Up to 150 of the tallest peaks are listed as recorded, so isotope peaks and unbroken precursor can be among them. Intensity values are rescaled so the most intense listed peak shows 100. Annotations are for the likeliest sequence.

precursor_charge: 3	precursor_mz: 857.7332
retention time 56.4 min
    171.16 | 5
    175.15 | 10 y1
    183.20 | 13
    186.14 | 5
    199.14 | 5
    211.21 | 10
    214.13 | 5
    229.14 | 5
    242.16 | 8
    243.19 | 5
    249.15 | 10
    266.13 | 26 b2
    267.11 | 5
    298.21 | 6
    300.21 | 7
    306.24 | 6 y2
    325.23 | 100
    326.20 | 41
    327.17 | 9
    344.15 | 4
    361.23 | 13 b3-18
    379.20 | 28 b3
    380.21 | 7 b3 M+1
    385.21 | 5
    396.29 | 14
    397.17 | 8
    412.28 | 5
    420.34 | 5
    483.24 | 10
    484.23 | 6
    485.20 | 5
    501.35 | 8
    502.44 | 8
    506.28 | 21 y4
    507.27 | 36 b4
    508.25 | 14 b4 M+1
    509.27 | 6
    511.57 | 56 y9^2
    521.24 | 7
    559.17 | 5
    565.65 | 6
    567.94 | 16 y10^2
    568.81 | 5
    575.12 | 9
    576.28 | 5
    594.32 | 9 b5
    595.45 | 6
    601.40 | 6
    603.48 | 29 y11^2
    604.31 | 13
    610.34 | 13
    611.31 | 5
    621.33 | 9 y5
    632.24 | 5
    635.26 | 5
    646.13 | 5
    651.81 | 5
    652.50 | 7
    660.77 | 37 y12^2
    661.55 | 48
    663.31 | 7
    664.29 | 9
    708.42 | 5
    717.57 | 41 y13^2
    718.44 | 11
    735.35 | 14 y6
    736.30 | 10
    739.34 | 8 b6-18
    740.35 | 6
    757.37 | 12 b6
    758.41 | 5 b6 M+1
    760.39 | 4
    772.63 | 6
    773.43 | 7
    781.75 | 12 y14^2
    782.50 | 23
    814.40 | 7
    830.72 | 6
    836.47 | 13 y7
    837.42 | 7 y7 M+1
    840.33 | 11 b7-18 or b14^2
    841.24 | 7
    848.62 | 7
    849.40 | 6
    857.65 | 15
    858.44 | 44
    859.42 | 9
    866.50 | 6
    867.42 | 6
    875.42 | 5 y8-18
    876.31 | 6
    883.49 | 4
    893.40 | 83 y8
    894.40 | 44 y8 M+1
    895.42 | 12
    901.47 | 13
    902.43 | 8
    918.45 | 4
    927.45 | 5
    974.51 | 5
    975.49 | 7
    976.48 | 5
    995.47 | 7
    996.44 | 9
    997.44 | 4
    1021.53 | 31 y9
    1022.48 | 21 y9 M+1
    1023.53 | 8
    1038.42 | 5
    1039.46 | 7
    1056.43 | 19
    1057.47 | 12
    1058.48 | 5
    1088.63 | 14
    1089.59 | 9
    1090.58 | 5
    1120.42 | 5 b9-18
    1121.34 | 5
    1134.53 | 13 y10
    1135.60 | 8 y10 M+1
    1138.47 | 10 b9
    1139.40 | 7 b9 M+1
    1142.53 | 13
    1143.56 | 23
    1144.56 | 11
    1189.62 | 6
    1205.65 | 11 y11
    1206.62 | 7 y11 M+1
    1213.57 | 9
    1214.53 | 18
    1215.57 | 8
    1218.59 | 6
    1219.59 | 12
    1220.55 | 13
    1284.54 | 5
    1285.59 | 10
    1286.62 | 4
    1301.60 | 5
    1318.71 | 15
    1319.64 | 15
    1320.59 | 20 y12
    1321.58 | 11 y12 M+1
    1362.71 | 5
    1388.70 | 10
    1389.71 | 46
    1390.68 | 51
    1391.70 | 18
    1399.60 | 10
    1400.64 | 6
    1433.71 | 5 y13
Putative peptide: HQIQSYTC(+47.98)EIDALKGTNDSLMR [0.85]
Mods: trioxidation on C8 | Molecular formula: C105H171N31O40S2 | Monoisotopic mass: 2570.1741 Da | Precursor mass error: +1.4 ppm | Bonds covered: 18 of 21 | Source protein: Desmin (DES, P17661) | Residues: 326-347 | Precursor neutral mass: 2570.178 Da | Order not shown by the fragments: H1-Q2, T7-C8, S19-L20

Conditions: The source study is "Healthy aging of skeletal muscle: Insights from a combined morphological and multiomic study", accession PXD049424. Organism(s): Homo sapiens. Experimental condition: material: skeletal muscle biopsy; clinical group: healthy (no neuromuscular disorder); extract: whole tissue protein lysate, tryptic digest. The sample was digested using trypsin. These are HCD spectra acquired on Orbitrap Fusion Lumos. Fragments were measured at unit resolution, so match them within 0.5 m/z.